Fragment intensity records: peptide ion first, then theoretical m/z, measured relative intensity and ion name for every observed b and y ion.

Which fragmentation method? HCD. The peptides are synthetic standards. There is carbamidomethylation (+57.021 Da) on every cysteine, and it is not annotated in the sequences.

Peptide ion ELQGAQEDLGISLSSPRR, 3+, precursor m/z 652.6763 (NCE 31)
<peaks>
  175.119=40 [y(1)]
  243.134=40 [b(2)]
  371.193=20 [b(3)]
  401.730=50 [y(7)++]
  458.272=20 [y(8)++]
  486.783=110 [y(9)++]
  543.325=330 [y(10)++]
  600.838=190 [y(11)++]
  602.337=10 [y(5)]
  665.360=270 [y(12)++]
  729.389=330 [y(13)++]
  764.908=200 [y(14)++]
  793.418=999 [y(15)++]
  802.453=20 [y(7)]
  857.448=250 [y(16)++]
  972.559=10 [y(9)]
  1085.643=10 [y(10)]
</peaks>

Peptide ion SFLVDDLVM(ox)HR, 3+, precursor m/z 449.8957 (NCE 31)
<peaks>
  175.119=280 [y(1)]
  230.110=20 [y(3)++]
  235.108=929 [b(2)]
  279.644=70 [y(4)++]
  312.178=300 [y(2)]
  336.187=210 [y(5)++]
  348.192=140 [b(3)]
  393.700=330 [y(6)++]
  447.260=20 [b(4)]
  451.213=759 [y(7)++]
  459.213=629 [y(3)]
  500.748=939 [y(8)++]
  557.290=659 [y(9)++]
  558.282=699 [y(4)]
  630.824=40 [y(10)++]
  671.366=270 [y(5)]
  786.393=310 [y(6)]
  901.420=999 [y(7)]
  1000.488=120 [y(8)]
</peaks>

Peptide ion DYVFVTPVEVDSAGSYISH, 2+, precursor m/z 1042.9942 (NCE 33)
<peaks>
  156.077=140 [y(1)]
  243.109=190 [y(2)]
  279.098=809 [b(2)]
  356.193=60 [y(3)]
  378.166=999 [b(3)]
  519.256=60 [y(4)]
  525.234=290 [b(4)]
  606.288=50 [y(5)]
  624.303=60 [b(5)]
  663.310=130 [y(6)]
  680.823=60 [y(13)++]
  725.350=50 [b(6)]
  731.346=40 [y(14)++]
  734.347=60 [y(7)]
  821.379=140 [y(8)]
  936.406=90 [y(9)]
  1035.474=60 [y(10)]
  1164.517=60 [y(11)]
  1263.585=20 [y(12)]
  1360.638=200 [y(13)]
  1461.686=60 [y(14)]
</peaks>

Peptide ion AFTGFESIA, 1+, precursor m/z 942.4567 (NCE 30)
<peaks>
  203.139=165 [y(2)]
  219.113=639 [b(2)]
  290.171=82 [y(3)]
  320.160=391 [b(3)]
  377.182=999 [b(4)]
  524.250=896 [b(5)]
  653.293=422 [b(6)]
  740.325=402 [b(7)]
</peaks>

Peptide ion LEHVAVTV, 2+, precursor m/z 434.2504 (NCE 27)
<peaks>
  110.071=40 [Imm-H]
  118.086=749 [y(1)]
  219.134=909 [y(2)]
  243.134=30 [b(2)]
  275.653=20 [b(5)++]
  318.202=20 [y(3)]
  325.187=30 [b(6)++]
  375.711=170 [b(7)++]
  380.193=290 [b(3)]
  479.261=340 [b(4)]
  550.298=779 [b(5)]
  649.367=999 [b(6)]
  750.414=440 [b(7)]
  754.409=20 [y(7)]
</peaks>

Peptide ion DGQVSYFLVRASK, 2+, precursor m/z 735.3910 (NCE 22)
<peaks>
  147.113=70 [y(1)]
  173.056=30 [b(2)]
  234.145=60 [y(2)]
  301.114=490 [b(3)]
  305.182=90 [y(3)]
  400.183=200 [b(4)]
  461.283=210 [y(4)]
  487.215=110 [b(5)]
  535.803=90 [y(9)++]
  560.352=140 [y(5)]
  583.304=30 [b(10)++]
  585.338=180 [y(10)++]
  618.822=30 [b(11)++]
  649.367=90 [y(11)++]
  650.278=50 [b(6)]
  662.338=30 [b(12)++]
  673.436=190 [y(6)]
  677.878=999 [y(12)++]
  797.346=40 [b(7)]
  820.504=310 [y(7)]
  910.430=50 [b(8)]
  983.567=240 [y(8)]
  1009.499=60 [b(9)]
  1070.599=539 [y(9)]
  1165.600=50 [b(10)]
  1169.668=140 [y(10)]
  1236.637=50 [b(11)]
  1323.669=70 [b(12)]
</peaks>

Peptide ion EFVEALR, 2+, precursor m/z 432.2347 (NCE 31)
<peaks>
  175.119=500 [y(1)]
  277.118=110 [b(2)]
  288.203=320 [y(2)]
  294.179=30 [y(5)++]
  359.240=549 [y(3)]
  488.283=999 [y(4)]
  587.351=639 [y(5)]
  734.420=50 [y(6)]
</peaks>

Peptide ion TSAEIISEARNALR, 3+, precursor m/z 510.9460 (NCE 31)
<peaks>
  175.119=70 [y(1)]
  189.087=130 [b(2)]
  260.124=20 [b(3)]
  350.714=80 [y(6)++]
  389.167=40 [b(4)]
  415.236=10 [y(7)++]
  458.752=130 [y(8)++]
  473.283=20 [y(4)]
  515.294=360 [y(9)++]
  571.836=460 [y(10)++]
  636.357=500 [y(11)++]
  671.875=999 [y(12)++]
  715.392=340 [y(13)++]
</peaks>

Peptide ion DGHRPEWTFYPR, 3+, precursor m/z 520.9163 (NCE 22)
<peaks>
  439.699=500 [b(7)++]
  490.223=999 [b(8)++]
  582.303=999 [y(4)]
  626.317=500 [y(9)++]
</peaks>

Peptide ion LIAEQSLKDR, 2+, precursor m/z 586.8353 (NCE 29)
<peaks>
  175.119=330 [y(1)]
  227.175=350 [b(2)]
  290.146=70 [y(2)]
  298.213=110 [b(3)]
  373.711=30 [y(6)++]
  418.241=40 [y(3)]
  427.255=20 [b(4)]
  438.233=100 [y(7)++]
  473.751=749 [y(8)++]
  530.293=240 [y(9)++]
  531.325=60 [y(4)]
  555.314=20 [b(5)]
  618.357=240 [y(5)]
  746.416=240 [y(6)]
  875.458=230 [y(7)]
  946.495=999 [y(8)]
  998.552=80 [b(9)]
  1059.579=30 [y(9)]
</peaks>